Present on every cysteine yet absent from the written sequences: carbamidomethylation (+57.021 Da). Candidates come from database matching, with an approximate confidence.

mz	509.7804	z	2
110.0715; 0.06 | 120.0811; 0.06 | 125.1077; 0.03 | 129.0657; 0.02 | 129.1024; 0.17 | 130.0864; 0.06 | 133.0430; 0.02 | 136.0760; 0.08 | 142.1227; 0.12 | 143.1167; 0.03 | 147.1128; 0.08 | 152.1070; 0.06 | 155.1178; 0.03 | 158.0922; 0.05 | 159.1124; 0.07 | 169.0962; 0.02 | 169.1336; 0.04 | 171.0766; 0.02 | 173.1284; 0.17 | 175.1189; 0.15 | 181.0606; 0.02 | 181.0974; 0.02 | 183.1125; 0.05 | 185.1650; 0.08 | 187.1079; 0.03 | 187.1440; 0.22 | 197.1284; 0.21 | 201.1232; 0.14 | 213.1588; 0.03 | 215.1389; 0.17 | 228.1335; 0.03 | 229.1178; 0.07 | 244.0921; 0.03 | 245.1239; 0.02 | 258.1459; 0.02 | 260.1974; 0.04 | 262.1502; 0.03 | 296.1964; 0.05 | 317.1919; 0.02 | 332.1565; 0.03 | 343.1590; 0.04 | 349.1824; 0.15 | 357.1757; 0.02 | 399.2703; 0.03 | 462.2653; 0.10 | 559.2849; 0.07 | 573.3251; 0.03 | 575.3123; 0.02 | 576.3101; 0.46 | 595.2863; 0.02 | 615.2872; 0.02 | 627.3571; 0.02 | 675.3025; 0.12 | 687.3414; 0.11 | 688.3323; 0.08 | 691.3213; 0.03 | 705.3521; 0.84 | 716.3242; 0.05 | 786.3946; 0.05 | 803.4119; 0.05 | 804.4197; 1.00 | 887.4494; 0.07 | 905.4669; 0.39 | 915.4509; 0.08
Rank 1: LTVENLSSR
Match confidence: high, 99%
Alternative assignments: none in contention
Modified residues: none
Elemental formula: C42H75N13O16
Precursor error: +0.8 ppm
Matched intensity: 72%
Backbone bonds with an ion: 8 of 8
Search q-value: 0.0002
From protein: Serine-arginine protein 55 isoform X4 (LOC408309, A0A7M7GZ19)
Protein positions: 136-144
Species: Apis mellifera
Precursor neutral mass: 1017.546 Da
Interpreted peaks: 158.0922 y1-NH3 | 173.1284 internal TV-CO | 175.1189 y1 | 183.1125 internal TV-H2O | 187.1440 a2 | 197.1284 b2-H2O | 201.1232 internal TV | 215.1389 b2 | 228.1335 internal NL | 229.1178 internal VE | 244.0921 internal EN | 245.1239 y2-NH3 | 262.1502 y2 | 296.1964 b3-H2O | 332.1565 y3-NH3 | 343.1590 internal VEN | 349.1824 y3 | 357.1757 internal ENL | 462.2653 y4 | 559.2849 y5-NH3 | 576.3101 y5 | 687.3414 y6-H2O | 705.3521 y6 | 804.4197 y7 | 887.4494 y8-H2O | 905.4669 y8

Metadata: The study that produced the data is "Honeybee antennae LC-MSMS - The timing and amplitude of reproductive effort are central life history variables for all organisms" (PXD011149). Species of origin: Apis mellifera. The digesting enzyme was trypsin. Mass spectrometer used: Q Exactive.